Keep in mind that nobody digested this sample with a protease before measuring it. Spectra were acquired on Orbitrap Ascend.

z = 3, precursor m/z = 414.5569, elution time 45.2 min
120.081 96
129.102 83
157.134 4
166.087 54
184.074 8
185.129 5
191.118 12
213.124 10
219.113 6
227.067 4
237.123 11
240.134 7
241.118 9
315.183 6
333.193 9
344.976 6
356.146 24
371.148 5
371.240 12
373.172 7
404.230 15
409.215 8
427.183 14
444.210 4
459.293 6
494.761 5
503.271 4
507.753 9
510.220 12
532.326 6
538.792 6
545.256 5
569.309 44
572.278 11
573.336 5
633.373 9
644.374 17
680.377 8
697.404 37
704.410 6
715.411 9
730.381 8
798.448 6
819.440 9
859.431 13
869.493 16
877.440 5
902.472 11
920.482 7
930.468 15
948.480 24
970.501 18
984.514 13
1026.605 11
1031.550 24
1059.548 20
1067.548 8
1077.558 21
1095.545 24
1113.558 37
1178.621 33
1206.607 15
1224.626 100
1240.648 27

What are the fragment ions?
120.081 F immonium | 166.087 y1+ | 219.113 y2-H2O+ | 237.123 y2+ | 240.134 b2-H2O+ | 241.118 b2-NH3+ | 333.193 int. GKF | 356.146 b3-NH3+ | 373.172 b3+ | 404.230 int. GKFA | 427.183 b4-NH3+ | 444.210 b4+ | 494.761 b9-NH3++ | 503.271 b9++ | 538.792 b10++ | 545.256 b5+ | 569.309 y5+ | 680.377 y6-NH3+ | 697.404 y6+ | 798.448 y7+ | 869.493 y8+ | 984.514 y9+ | 1059.548 b10-NH3+ | 1095.545 y10-H2O+ | 1113.558 y10+

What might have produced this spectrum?
KEDATKGKFAF, confident